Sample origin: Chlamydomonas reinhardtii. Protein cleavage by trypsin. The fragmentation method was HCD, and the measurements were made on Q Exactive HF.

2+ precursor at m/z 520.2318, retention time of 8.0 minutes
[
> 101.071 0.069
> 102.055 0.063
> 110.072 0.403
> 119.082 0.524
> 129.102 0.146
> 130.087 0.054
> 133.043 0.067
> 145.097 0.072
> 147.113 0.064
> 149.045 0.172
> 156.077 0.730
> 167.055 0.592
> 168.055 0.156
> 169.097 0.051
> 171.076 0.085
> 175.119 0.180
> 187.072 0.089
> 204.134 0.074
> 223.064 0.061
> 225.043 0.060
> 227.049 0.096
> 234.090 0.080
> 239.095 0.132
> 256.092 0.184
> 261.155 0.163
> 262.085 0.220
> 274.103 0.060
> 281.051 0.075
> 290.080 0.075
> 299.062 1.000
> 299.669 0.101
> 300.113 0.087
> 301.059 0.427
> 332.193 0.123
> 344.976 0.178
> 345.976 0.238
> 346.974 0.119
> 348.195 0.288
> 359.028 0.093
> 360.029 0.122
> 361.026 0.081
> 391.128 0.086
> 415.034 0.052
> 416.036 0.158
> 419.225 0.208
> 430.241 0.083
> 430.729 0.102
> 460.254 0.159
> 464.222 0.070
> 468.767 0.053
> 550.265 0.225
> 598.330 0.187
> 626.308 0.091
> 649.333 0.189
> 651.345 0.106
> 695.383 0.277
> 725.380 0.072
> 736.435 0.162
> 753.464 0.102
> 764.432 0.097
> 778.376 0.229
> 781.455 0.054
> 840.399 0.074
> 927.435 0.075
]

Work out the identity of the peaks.
y8 = 778.376, y6 = 550.265, b2 = 262.085, y5 = 419.225, y7 = 649.333, y3 = 261.155, y1-H2O = 129.102, y4 = 332.193, b3 = 391.128, a2 = 234.090, y2 = 204.134, imm. C(cam) = 133.043, y1 = 147.113, imm. E = 102.055, y1-NH3 = 130.087

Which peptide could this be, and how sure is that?
1. TC[+57.0215]EVMSAGGK	99%

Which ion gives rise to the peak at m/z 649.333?
The ion y7 gives the peak at m/z 649.333; it corresponds to the last 7 residues (VMSAGGK), charge 1+.

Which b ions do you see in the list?
b2 and b3.